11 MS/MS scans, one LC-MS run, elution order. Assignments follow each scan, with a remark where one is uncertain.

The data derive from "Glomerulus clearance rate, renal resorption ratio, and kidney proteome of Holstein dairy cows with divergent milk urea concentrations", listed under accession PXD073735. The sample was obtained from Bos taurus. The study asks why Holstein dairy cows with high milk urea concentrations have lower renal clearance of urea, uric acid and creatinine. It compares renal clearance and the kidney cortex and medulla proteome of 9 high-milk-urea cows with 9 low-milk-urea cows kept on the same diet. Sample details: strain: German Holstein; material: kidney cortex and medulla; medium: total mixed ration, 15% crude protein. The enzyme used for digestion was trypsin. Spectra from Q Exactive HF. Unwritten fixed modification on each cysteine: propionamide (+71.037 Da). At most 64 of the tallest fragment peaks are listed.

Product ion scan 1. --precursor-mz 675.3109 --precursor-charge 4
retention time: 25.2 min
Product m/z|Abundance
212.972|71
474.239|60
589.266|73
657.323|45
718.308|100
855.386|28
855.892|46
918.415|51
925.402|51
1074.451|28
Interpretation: AVVVHAGEDDM(ox)GRGGNQASLEN(deam)GNAGR
Estimated probability: 60%
Fragment matches: y7 (718.31) | y6 (589.27) | y5 (474.24) | y9 (918.42) | b17^2 isotope (855.89) | b17^2 (855.39)

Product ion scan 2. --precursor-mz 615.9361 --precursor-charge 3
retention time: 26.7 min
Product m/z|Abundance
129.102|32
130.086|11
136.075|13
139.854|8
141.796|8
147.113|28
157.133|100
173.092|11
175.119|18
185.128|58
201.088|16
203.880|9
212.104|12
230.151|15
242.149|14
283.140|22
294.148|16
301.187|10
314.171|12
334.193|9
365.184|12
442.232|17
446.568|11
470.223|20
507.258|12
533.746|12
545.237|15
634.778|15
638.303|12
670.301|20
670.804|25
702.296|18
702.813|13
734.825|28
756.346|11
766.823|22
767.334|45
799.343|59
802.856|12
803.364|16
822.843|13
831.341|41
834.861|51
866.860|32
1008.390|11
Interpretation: LAEQ(deam)AERYDDMASAM(ox)K
Estimated probability: 65%
Lower-ranked matches: LAEQ(deam)AERYDDM(ox)ASAMK (confidence 20%)
The doubt is over which residue is modified.
Fragment matches (top candidate): a2 (157.13) | y14-CH4SO^2 (799.34) | b2 (185.13) | y15-CH4SO^2 (834.86) | y14^2 (831.34) | y1-H2O (129.10) | y15^2 (866.86) | y1 (147.11) | y13-CH4SO^2 (734.83) | y12-CH4SO^2 isotope (670.80) | y13^2 (766.82) | y12-CH4SO^2 (670.30) | y12^2 (702.30) | y2 (294.15) | y2-CH4SO (230.15) | immonium Y (136.08) | b3 (314.17) | y3 (365.18) | y1-NH3 (130.09) | y3-CH4SO (301.19)

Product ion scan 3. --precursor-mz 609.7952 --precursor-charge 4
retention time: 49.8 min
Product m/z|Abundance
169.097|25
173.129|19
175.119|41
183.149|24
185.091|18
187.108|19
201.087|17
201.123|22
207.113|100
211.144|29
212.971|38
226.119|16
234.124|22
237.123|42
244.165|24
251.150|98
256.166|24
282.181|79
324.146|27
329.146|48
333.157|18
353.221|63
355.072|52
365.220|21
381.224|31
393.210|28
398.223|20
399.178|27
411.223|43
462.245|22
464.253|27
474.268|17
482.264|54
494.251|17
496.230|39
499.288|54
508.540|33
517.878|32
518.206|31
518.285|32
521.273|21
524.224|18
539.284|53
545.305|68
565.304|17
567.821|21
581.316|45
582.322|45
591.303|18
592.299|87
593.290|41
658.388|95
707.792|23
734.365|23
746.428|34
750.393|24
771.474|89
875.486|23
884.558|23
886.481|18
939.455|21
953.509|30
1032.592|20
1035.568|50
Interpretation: SFWHHSM(ox)DSPEGHLIIAEVAR with an M+1 precursor
Estimated probability: 75%
Lower-ranked matches: SFW(ox)HHSMDSPEGHLIIAEVAR with an M+1 precursor (confidence 10%)
The doubt is over which residue is modified.
Fragment matches (top candidate): a2 (207.11) | y6 (658.39) | y7 (771.47) | y5 (545.31) | y1 (175.12) | b13^3 (517.88) | y8 (884.56) | y4 (474.27)

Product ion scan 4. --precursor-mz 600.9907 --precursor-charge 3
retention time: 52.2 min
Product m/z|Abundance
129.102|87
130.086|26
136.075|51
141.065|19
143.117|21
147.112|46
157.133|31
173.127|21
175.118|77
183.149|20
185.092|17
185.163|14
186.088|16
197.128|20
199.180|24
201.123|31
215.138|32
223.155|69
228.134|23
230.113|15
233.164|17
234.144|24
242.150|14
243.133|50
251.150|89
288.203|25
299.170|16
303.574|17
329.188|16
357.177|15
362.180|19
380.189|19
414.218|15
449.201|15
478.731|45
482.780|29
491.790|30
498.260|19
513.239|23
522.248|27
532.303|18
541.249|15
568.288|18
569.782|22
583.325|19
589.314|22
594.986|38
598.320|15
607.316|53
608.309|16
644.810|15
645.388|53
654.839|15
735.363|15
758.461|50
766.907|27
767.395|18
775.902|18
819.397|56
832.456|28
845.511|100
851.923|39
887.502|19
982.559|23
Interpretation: HLEINPDHSIIE(me)TLR
Estimated probability: 85%
Monoisotopic mass: 1799.9530 Da
Backbone bonds with an ion: 12 of 14
Stretches of unproven order: P6-D7, E12-T13
Fragment matches: y7 (845.51) | b2 (251.15) | y1 (175.12) | a2 (223.16) | b7 (819.40) | b5 (607.32) | y5 (645.39) | int(LE) (243.13) | b8^2 (478.73) | prec-H2O^3 (594.99) | int(TL) (215.14) | int(SI) (201.12) | y8^2 (491.79) | y8-H2O^2 (482.78) | y14^2 (832.46) | y13-H2O^2 (766.91) | b9^2 (522.25) | y2 (288.20) | b9-H2O^2 (513.24) | int(IN) (228.13) | y8 (982.56) | b10-H2O^2 (569.78) | b5-H2O (589.31) | int(SI-CO) (173.13) | int(TL-H2O) (197.13) | b3-H2O (362.18) | b3 (380.19) | y13^2 (775.90) | y13-NH3^2 (767.40) | y4 (532.30) | y11^2 (654.84) | int(EIN) (357.18)

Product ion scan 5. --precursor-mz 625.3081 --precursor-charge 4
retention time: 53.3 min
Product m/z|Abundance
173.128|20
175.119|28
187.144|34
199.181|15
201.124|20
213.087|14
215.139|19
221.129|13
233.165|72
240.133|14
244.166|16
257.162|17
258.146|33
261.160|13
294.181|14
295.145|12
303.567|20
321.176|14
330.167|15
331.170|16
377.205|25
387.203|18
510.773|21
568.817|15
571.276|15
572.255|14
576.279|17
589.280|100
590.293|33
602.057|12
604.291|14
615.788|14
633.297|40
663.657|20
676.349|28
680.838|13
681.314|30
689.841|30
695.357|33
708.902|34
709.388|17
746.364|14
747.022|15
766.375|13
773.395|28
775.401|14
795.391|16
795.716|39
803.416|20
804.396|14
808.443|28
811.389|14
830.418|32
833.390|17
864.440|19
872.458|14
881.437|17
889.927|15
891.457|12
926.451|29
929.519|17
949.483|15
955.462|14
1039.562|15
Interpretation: EKNQDHSALQNLYM(ox)LSSTVSSK with an M+2 precursor
Estimated probability: 90%
Monoisotopic mass: 2495.1962 Da
Backbone bonds with an ion: 8 of 21
Stretches of unproven order: E1-K2, N3-Q10, S16-V19, S20-K22
Fragment matches: b11^2 (633.30) | y7 (695.36) | b2 (258.15) | b12-NH3^2 (681.31) | b12^2 (689.84) | y8 (808.44) | y16-NH3^2 (864.44) | b10^2 (576.28) | y20^3 (747.02) | b2-H2O (240.13) | y9 (955.46) | y3 (321.18) | b12-H2O^2 (680.84)

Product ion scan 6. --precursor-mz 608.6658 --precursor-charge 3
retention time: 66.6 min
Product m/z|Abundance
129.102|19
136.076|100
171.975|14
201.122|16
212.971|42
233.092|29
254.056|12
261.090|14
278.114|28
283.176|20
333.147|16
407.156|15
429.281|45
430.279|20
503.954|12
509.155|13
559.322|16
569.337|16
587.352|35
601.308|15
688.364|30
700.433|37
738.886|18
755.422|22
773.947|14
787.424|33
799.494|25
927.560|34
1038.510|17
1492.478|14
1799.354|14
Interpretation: YNSFGDLVQVLGTPGKK with an M+1 precursor
Estimated probability: 90%
Monoisotopic mass: 1821.9625 Da
Backbone bonds with an ion: 6 of 16
Stretches of unproven order: Y1-N2, S3-V8, G12-T13, P14-K17
Fragment matches: immonium Y (136.08) | y4 (429.28) | y7 (700.43) | y6 (587.35) | y9 (927.56) | b2 (278.11) | y8 (799.49) | int(PGK) (283.18) | y1-H2O (129.10) | y6-H2O (569.34) | int(SFGD) (407.16) | b2-NH3 (261.09)

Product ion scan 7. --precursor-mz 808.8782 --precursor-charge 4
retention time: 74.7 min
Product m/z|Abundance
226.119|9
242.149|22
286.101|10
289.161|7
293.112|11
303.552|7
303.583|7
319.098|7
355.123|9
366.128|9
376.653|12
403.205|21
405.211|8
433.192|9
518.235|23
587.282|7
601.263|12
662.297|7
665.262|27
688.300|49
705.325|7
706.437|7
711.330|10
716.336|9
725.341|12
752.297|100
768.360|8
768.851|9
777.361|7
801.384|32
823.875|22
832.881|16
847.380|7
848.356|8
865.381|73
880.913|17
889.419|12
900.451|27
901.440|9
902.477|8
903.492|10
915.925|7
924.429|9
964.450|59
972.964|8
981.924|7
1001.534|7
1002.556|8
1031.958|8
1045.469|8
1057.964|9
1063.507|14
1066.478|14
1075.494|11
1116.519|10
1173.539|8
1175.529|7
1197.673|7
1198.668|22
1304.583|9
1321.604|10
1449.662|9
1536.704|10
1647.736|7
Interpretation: QLYEEEIREMQSQISDTSVVLSM(ox)DNNR with an M+2 precursor
Estimated probability: 99%
Monoisotopic mass: 3229.4867 Da
Backbone bonds with an ion: 15 of 26
Stretches of unproven order: Q1-L2, E4-M10, S15-S18, N26-R27
Fragment matches: y6 (752.30) | y7 (865.38) | y8 (964.45) | y6-CH4SO (688.30) | y7-CH4SO (801.38) | y8-CH4SO (900.45) | y5 (665.26) | y4 (518.24) | b13-H2O^2 (823.88) | b2 (242.15) | y3 (403.21) | b14-NH3^2 (880.91) | b13^2 (832.88) | y9 (1063.51) | b14^2 (889.42) | b11^2 (725.34) | y5-CH4SO (601.26) | y6^2 (376.65) | int(YE) (293.11) | b18-H2O^2 (1075.49) | b10 (1321.60) | b12 (1536.70) | b10-NH3 (1304.58) | b11 (1449.66) | b11-H2O^2 (716.34) | y7^2 (433.19) | b12^2 (768.85) | b15-NH3^2 (924.43) | b3 (405.21) | b9-NH3 (1173.54) | y7-NH3 (848.36) | b17-H2O^2 (1031.96) | y2 (289.16) | y7-H2O (847.38) | b13-NH3 (1647.74)

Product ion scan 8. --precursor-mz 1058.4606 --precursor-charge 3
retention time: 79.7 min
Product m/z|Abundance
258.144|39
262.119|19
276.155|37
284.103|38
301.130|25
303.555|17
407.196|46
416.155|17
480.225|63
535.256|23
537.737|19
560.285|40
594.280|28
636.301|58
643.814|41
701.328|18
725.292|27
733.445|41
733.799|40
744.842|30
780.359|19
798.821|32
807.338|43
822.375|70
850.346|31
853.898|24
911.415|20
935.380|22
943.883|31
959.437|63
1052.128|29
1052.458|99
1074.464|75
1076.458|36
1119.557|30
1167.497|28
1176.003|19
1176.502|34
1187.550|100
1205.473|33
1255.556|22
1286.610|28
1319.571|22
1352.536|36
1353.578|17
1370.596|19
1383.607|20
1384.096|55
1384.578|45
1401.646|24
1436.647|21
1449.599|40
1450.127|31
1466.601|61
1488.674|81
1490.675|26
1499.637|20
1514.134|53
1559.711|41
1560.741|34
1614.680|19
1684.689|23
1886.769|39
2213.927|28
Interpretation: WNDYDRPEEFNFASDVLDHWTQMEK with an M+1 precursor
Estimated probability: 99%
Monoisotopic mass: 3171.3669 Da
Backbone bonds with an ion: 19 of 24
Stretches of unproven order: W1-N2, Y4-R6, P7-E8, E24-K25
Fragment matches: y9 (1187.55) | prec-NH3^3 (1052.46) | y12 (1488.67) | y8 (1074.46) | y6 (822.38) | y7^2 (480.23) | y7 (959.44) | b11 (1466.60) | y5 (636.30) | y3 (407.20) | b12^2 (807.34) | y10^2 (643.81) | y13 (1559.71) | b11^2 (733.80) | b15 (1886.77) | y2-H2O (258.14) | b2-NH3 (284.10) | y2 (276.16) | b10 (1352.54) | b8 (1076.46) | b19^2 isotope (1176.50) | b9 (1205.47) | b12-NH3^2 (798.82) | b6 (850.35) | b15^2 (943.88) | y12^2 (744.84) | prec-H2O^3 (1052.13) | b18 (2213.93) | b19-NH3^2 (1167.50) | y10 (1286.61) | y9^2 (594.28) | b11-NH3^2 (725.29) | b2 (301.13) | y14^2 (853.90) | y11 (1401.65) | y4 (535.26) | b13 (1684.69) | b21^2 (1319.57) | b15-NH3^2 (935.38) | y23^2 (1436.65) | b22^2 (1383.61) | y13^2 (780.36) | y8^2 (537.74) | y22-NH3^2 (1370.60) | int(FN) (262.12) | b19^2 (1176.00) | y11^2 (701.33) | b3 (416.16)

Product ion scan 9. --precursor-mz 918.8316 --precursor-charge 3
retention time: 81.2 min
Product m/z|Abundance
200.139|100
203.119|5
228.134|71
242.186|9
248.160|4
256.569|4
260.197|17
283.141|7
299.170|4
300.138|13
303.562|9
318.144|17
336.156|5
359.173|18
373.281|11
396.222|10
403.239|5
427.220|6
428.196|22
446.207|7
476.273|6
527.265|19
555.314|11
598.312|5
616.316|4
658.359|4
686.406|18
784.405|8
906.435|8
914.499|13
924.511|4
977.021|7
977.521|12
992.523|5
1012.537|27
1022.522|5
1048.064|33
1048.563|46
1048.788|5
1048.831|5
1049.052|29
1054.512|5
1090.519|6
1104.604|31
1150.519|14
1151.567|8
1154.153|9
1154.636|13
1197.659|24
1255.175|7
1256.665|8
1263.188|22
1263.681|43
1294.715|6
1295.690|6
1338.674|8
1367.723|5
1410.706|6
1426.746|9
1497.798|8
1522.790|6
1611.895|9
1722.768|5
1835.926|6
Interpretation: NIMSVLAADNLLAGLRGEPMPSELKL with an M+2 precursor
Estimated probability: 99%
Monoisotopic mass: 2751.4663 Da
Backbone bonds with an ion: 13 of 25
Stretches of unproven order: N1-I2, D9-L12, A13-L15, R16-E18, P19-M20, P21-E23, K25-L26
Fragment matches: a2 (200.14) | b2 (228.13) | y20^2 isotope (1048.56) | y24^2 isotope (1263.68) | y20^2 (1048.06) | y21^2 (1104.60) | y19^2 (1012.54) | y23^2 (1197.66) | y24^2 (1263.19) | b4-H2O (428.20) | b5-H2O (527.27) | b3 (359.17) | y6 (686.41) | y2 (260.20) | y8 (914.50) | y18^2 isotope (977.52) | y3 (373.28) | int(PSELK) (555.31) | y2-H2O (242.19) | y22^2 (1154.15) | y14 (1497.80) | y11 (1256.67) | b4 (446.21) | y18^2 (977.02) | int(PSEL) (427.22) | b6 (658.36)

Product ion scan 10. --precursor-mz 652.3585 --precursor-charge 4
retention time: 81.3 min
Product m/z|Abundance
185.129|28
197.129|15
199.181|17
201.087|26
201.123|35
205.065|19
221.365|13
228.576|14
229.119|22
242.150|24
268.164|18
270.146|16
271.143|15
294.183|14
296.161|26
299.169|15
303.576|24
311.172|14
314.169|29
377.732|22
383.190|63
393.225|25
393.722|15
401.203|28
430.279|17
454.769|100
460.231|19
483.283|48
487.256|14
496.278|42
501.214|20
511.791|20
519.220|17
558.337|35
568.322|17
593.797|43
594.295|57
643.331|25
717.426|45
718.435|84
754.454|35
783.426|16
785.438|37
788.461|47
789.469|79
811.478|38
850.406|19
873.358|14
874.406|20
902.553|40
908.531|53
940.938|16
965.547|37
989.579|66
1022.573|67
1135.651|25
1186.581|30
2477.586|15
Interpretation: GM(ox)GSGLLQNLGAAVAILGGPGPVQGVVR with an M+2 precursor
Estimated probability: 90%
Monoisotopic mass: 2603.4217 Da
Backbone bonds with an ion: 12 of 27
Stretches of unproven order: G1-M2, G3-L6, L7-N9, L10-A13, V14-I16, P22-V23, G25-R28
Fragment matches: y9^2 (454.77) | y11 (1022.57) | y9 (908.53) | y10^2 (483.28) | y8 (811.48) | y10 (965.55) | y7 (754.45) | y5 (558.34) | b13 (1186.58) | y12 (1135.65) | int(LGA) (242.15) | y7^2 (377.73) | b6-H2O (501.21) | b9 (874.41) | y11^2 (511.79) | b2 (205.07) | b6 (519.22) | y12^2 (568.32) | y4 (430.28) | int(GAAV) (299.17)

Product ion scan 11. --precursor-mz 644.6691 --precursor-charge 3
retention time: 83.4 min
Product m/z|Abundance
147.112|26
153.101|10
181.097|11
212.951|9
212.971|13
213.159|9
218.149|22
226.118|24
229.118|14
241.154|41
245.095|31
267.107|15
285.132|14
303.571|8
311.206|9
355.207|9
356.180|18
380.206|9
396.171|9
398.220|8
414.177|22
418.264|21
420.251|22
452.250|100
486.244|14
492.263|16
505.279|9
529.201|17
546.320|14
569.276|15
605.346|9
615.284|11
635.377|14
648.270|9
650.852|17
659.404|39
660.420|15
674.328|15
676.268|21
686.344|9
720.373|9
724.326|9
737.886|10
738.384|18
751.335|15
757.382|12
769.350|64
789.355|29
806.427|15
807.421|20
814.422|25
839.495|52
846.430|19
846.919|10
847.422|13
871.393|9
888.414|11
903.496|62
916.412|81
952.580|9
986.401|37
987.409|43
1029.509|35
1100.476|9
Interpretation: (fo)-VLDFEHFLPM(ox)LQTVAK
Estimated probability: 80%
Fragment matches: y8^2 (452.25) | b7 (916.41) | b6 (769.35) | y8 (903.50) | y8-CH4SO (839.50) | b2 (241.15) | y6 (659.40) | b8 (1029.51) | int(PM(ox)) (245.10) | y1 (147.11) | y14-CH4SO^2 (814.42) | y2 (218.15) | int(FEH) (414.18) | y8-CH4SO^2 (420.25) | y4 (418.26) | y14^2 (846.43) | b3 (356.18) | int(DFEH) (529.20) | y11^2 (650.85) | b6-H2O (751.34) | int(EH) (267.11) | int(LD) (229.12) | int(HF) (285.13) | y5 (546.32) | y9-CH4SO (952.58) | a2 (213.16) | int(HFL) (398.22)